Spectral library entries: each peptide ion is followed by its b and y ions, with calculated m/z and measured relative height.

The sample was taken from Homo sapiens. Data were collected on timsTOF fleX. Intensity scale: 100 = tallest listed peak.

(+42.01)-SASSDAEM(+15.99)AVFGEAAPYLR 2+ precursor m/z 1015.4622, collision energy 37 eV
[490.178, 10] = b5
[548.319, 100] = y4
[561.215, 25] = b6
[619.356, 27] = y5
[690.258, 18] = b7
[690.393, 34] = y6
[819.436, 9] = y7
[837.293, 17] = b8
[876.457, 20] = y8
[908.330, 13] = b9
[1007.399, 16] = b10
[1023.526, 31] = y9
[1122.594, 6] = y10
[1154.467, 17] = b11
[1193.631, 12] = y11
[1340.531, 22] = b13
[1411.568, 17] = b14
[1482.605, 5] = b15

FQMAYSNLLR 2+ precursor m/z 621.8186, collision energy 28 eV
[276.134, 49] = b2
[401.287, 20] = y3
[407.175, 26] = b3
[478.212, 19] = b4
[515.330, 26] = y4
[602.362, 62] = y5
[641.275, 16] = b5
[765.425, 68] = y6
[836.462, 73] = y7
[842.350, 3] = b7
[955.434, 12] = b8
[967.503, 100] = y8
[1068.518, 15] = b9
[1095.562, 12] = y9

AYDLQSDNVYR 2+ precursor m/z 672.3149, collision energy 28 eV
[338.182, 38] = y2
[350.135, 76] = b3
[437.251, 25] = y3
[463.219, 42] = b4
[591.277, 17] = b5
[666.321, 18] = y5
[678.309, 70] = b6
[753.353, 100] = y6
[793.336, 7] = b7
[881.411, 86] = y7
[994.495, 39] = y8
[1006.448, 7] = b9
[1109.522, 46] = y9

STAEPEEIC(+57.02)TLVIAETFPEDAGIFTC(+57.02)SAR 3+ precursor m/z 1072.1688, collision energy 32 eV
[333.188, 32] = y3
[389.167, 47] = b4
[493.219, 68] = y4
[594.266, 6] = y5
[662.304, 58] = y12++
[735.838, 92] = y13++
[741.335, 64] = y6
[857.389, 30] = b8
[886.401, 100] = y16++
[942.943, 6] = y17++
[982.477, 39] = y9
[992.478, 39] = y18++
[1049.020, 25] = y19++
[1097.504, 39] = y10
[1236.101, 63] = y22++
[1323.600, 22] = y12

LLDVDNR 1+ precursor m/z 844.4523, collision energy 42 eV
[289.162, 70] = y2
[342.202, 82] = b3
[503.257, 73] = y4
[556.298, 27] = b5
[618.284, 100] = y5

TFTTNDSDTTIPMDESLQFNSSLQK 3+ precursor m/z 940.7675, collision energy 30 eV
[275.171, 93] = y2
[388.255, 33] = y3
[475.287, 44] = y4
[476.248, 51] = y8++
[532.790, 62] = y9++
[562.320, 33] = y5
[565.262, 46] = b5
[640.828, 44] = y11++
[676.362, 37] = y6
[680.289, 53] = b6
[767.321, 11] = b7
[812.388, 100] = y14++
[823.431, 22] = y7
[868.930, 70] = y15++
[919.454, 40] = y16++
[951.489, 35] = y8
[1027.491, 56] = y18++
[1064.573, 33] = y9
[1084.443, 15] = b10
[1128.521, 42] = y20++
[1151.605, 17] = y10
[1185.542, 34] = y21++
[1197.527, 40] = b11
[1236.066, 37] = y22++
[1286.590, 33] = y23++

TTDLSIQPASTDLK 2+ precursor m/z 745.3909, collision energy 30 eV
[260.197, 52] = y2
[318.130, 43] = b3
[431.214, 56] = b4
[476.271, 58] = y4
[518.246, 50] = b5
[563.304, 42] = y5
[631.330, 90] = b6
[634.341, 50] = y6
[731.393, 100] = y7
[759.388, 42] = b7
[859.452, 89] = y8
[972.536, 44] = y9
[1059.568, 44] = y10
[1115.558, 7] = b11
[1172.652, 31] = y11
[1287.679, 41] = y12

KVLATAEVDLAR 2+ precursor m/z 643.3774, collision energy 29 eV
[359.240, 64] = y3
[773.415, 79] = y7
[874.463, 74] = y8
[945.500, 100] = y9
[1058.584, 39] = y10

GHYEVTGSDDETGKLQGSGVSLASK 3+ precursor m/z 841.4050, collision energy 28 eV
[487.194, 55] = b4
[586.262, 62] = b5
[687.310, 49] = b6
[731.399, 42] = y15++
[795.358, 66] = b15++
[1018.511, 100] = y21++
[1046.584, 27] = y11
[1052.974, 61] = b21++
[1164.564, 59] = y23++

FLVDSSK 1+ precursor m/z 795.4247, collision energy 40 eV
[261.160, 75] = b2
[321.177, 73] = y3
[436.204, 91] = y4
[475.255, 56] = b4
[535.272, 100] = y5
[562.287, 24] = b5
[648.356, 69] = y6
[649.319, 55] = b6